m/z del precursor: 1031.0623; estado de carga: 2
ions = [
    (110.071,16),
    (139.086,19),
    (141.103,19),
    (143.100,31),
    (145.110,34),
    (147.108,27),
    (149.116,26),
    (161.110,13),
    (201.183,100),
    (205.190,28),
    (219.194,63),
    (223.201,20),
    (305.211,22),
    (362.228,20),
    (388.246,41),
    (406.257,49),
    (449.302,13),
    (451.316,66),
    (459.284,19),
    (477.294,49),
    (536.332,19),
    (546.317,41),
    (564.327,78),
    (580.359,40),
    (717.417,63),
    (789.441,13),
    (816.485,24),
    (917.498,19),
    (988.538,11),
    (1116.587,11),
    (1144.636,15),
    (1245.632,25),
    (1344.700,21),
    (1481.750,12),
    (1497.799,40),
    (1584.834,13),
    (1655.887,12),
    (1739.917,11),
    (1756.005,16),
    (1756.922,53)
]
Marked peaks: 451.316 y1 +K[iTRAQ8plex], 580.359 y2 +E, 717.417 y3 +H, 816.485 y4 +V, 1144.636 y7 +AQE, 1497.799 y10 +PQQ, 1584.834 y11 +S, 1655.887 y12 +A, 406.257 b1 +[iTRAQ8plex]-T, 477.294 b2 +A, 564.327 b3 +S, 789.441 b5 +PQ, 917.498 b6 +Q, 988.538 b7 +A, 1116.587 b8 +Q, 1245.632 b9 +E, 1344.700 b10 +V, 1481.750 b11 +H, 459.284 b2-H2O, 546.317 b3-H2O, 449.302 a2, 536.332 a3, 110.071 immonium H, 305.211 tag ion
Interpretation: [iTRAQ8plex]-TASPQQAQEVHEK[iTRAQ8plex] (0.99)
Formula: C74[13C]14H145N25[15N]2O29
Precursor error: -0.6 ppm
Explained intensity: 57%
Source protein: Triosephosphate isomerase (A0A3Q1F0Y5)
Protein positions: 174-186
Neutral mass: 2060.110 Da

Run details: Sample organism: Acanthochromis polyacanthus. The digestion used trypsin. MS/MS acquired on Q Exactive HF.